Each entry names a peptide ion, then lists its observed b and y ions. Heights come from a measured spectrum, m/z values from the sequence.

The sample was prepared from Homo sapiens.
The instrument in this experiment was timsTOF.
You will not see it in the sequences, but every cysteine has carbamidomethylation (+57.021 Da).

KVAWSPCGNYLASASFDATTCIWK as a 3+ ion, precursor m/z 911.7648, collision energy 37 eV
485.287	64	b4
614.787	100	y10(2+)
674.329	67	b12(2+)
707.354	55	y5
808.402	44	y6
829.403	31	b7
879.439	70	y7
886.424	88	b8
963.446	45	b18(2+)
994.466	45	y8
1000.467	43	b9
1141.535	47	y9
1228.567	35	y10
1347.651	50	b12

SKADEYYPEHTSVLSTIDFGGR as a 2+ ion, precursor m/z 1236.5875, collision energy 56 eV
436.230	76	y4
531.241	85	b5
551.257	51	y5
664.341	91	y6
694.304	100	b6
857.368	75	b7
1083.463	84	b9

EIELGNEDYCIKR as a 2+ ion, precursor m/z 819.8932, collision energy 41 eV
303.214	89	y2
372.177	88	b3
785.368	83	b7
983.461	86	y7
1097.504	91	y8
1154.526	100	y9
1267.610	48	y10
1396.653	81	y11

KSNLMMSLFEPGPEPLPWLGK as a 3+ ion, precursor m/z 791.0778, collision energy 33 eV
317.218	46	y3
518.795	30	y9(2+)
526.767	42	b9(2+)
574.302	31	b5
595.832	100	y11(2+)
600.350	40	y5
660.353	47	y12(2+)
790.430	45	y14(2+)
810.487	20	y7
905.458	40	b8
1036.583	23	y9
1052.527	24	b9
1093.604	13	y10
1181.569	15	b10
1190.657	49	y11

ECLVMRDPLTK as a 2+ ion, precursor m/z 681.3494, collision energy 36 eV
248.160	40	y2
290.081	72	b2
403.165	37	b3
458.297	100	y4
502.233	53	b4
633.273	57	b5
729.425	19	y6
789.375	45	b6
860.466	40	y7
904.402	27	b7
1001.454	32	b8
1114.538	34	b9